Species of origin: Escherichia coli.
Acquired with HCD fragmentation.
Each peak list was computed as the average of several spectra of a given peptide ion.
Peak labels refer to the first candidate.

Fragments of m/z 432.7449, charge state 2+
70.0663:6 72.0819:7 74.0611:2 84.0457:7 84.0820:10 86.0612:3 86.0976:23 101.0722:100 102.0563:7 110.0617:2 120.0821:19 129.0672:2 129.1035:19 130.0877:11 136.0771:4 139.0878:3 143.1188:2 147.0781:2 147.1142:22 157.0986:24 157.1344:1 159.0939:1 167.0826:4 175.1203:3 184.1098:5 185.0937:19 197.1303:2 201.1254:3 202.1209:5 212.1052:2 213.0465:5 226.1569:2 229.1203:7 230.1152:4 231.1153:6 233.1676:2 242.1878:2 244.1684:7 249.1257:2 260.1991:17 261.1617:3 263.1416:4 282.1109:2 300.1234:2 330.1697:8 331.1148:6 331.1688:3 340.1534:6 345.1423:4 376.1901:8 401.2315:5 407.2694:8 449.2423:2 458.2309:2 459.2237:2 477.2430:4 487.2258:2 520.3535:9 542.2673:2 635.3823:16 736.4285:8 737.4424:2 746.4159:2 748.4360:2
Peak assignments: 74.0611 is imm(T); 84.0820 is imm(K-17); 86.0976 is imm(L/I); 101.0722 is a1; 120.0821 is imm(F); 129.0672 is b1; 129.1035 is y1-18; 130.0877 is y1-17; 147.1142 is y1; 201.1254 is internal DL-28; 202.1209 is a2; 212.1052 is b2-18; 229.1203 is internal DL; 230.1152 is b2; 233.1676 is internal LF-28; 242.1878 is y2-18; 260.1991 is y2; 261.1617 is internal LF; 330.1697 is internal TDL; 331.1688 is internal TDL isotope; 345.1423 is b3; 376.1901 is internal DLF; 407.2694 is y3; 458.2309 is b4; 477.2430 is internal TDLF; 520.3535 is y4; 635.3823 is y5; 736.4285 is y6; 737.4424 is y6 isotope
Peptide candidates:
* [+57.0215]-ATDLFLK, very high
Modified residues: carbamidomethylation on the N-terminus | Formula: C40H65N9O12 | Calculated monoisotopic mass: 863.4753 Da | Share of listed intensity explained: 67% | Protein match: Phosphoenolpyruvate carboxylase (ppc, P00864) | Position in protein: 275-281 | Species: Escherichia coli